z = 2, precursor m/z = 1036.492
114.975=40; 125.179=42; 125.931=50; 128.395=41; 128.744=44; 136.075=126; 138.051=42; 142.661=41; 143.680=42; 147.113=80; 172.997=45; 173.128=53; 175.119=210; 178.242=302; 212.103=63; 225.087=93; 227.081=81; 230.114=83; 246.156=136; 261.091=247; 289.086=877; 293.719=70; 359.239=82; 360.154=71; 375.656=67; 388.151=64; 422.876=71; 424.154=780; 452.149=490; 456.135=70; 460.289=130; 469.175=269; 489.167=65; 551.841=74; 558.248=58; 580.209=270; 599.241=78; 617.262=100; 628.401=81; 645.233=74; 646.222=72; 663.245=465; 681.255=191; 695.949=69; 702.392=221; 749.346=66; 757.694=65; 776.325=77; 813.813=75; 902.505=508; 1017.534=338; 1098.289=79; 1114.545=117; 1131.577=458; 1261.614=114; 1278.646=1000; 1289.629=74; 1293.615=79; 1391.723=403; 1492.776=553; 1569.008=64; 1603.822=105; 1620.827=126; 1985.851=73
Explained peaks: 136.075 is Imm-Y, 175.119 is y1, 212.103 is internal-QT-H2O, 225.087 is b2-CH4SO, 230.114 is internal-QT, 246.156 is y2, 261.091 is a2, 289.086 is b2, 359.239 is y3, 388.151 is b3-CH4SO, 424.154 is a3, 452.149 is b3, 460.289 is y4, 580.209 is b4, 617.262 is b5-CH4SO, 663.245 is b5-H2O, 681.255 is b5, 702.392 is y6, 776.325 is b6-H2O, 902.505 is y8, 1017.534 is y9, 1114.545 is y10-NH3, 1131.577 is y10, 1261.614 is y11-NH3, 1278.646 is y11, 1391.723 is y12, 1492.776 is y13, 1603.822 is y14-NH3, 1620.827 is y14
Proposed peptide: [Delta:H(2)C(2)]-M[Oxidation]DYQTLFNDSINQTLAR
Match probability: 90%
Monoisotopic mass: 2070.9681 Da; Cleavages seen: 13 of 16; Precursor neutral mass: 2070.969 Da

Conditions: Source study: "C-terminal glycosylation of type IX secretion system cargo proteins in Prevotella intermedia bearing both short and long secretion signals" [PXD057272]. Taxonomy: Prevotella intermedia ATCC 25611 = DSM 20706. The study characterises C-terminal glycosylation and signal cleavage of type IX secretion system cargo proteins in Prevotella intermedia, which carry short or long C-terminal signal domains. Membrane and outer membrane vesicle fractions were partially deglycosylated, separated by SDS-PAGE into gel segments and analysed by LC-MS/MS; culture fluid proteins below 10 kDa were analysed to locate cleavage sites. Protease used: trypsin. The experiment used Orbitrap Fusion Lumos as its mass spectrometer.